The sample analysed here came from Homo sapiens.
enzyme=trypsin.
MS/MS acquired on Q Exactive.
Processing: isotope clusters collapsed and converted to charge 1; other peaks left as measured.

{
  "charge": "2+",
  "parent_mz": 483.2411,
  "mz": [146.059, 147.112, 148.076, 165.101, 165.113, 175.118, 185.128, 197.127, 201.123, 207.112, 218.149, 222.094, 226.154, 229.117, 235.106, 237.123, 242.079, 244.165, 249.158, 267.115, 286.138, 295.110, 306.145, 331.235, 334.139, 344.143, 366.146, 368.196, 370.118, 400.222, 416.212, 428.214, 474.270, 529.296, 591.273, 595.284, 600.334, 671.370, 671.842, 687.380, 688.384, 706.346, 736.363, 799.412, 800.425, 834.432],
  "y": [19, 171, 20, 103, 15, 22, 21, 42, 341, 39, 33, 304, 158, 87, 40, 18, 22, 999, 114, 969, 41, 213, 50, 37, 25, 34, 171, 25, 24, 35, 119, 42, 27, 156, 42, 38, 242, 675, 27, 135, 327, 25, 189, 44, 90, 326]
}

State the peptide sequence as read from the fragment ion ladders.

Given a precursor m/z of 483.2411 and a charge of 2+, the neutral mass equals 964.468 Da.

y series, reading in from the C-terminus, initial value water plus a proton (19.018):
y1 147.112: +128.094 = K
y2 244.165: +97.053 = P
y4 416.212: +172.047 = maybe D + G; order not shown
y5 529.296: +113.084 = L/I
y6 600.334: +71.038 = A
y7 671.370: +71.036 = A
y8 834.432: +163.062 = Y
Delta mass, final y ion to intact peptide (MH+): 131.04 = M

We read the b series from the N-terminus, starting from a proton (1.007):
b2 295.110: +294.103 = maybe F + M(+15.99), or M + Y; order not shown
b3 366.146: +71.036 = A

These steps get as far as MYAAL{172.047}PK, leaving the gaps open. L stands for leucine or isoleucine, which have the same mass.

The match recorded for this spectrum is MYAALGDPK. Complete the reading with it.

GD weighs 172.048, for the gap of 172.047.
The peptide's calculated mass is 964.469 Da.

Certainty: 0.99
Assigned peaks:
m/z 147.11: y1
m/z 185.13: int(AL)
m/z 207.11: int(YA-28)
m/z 226.15: y2-18
m/z 235.11: int(YA)
m/z 244.17: y2
m/z 267.12: a2
m/z 286.14: int(LGD)
m/z 295.11: b2
m/z 306.15: int(YAA)
m/z 366.15: b3
m/z 416.21: y4
m/z 529.30: y5
m/z 600.33: y6
m/z 671.37: y7
m/z 834.43: y8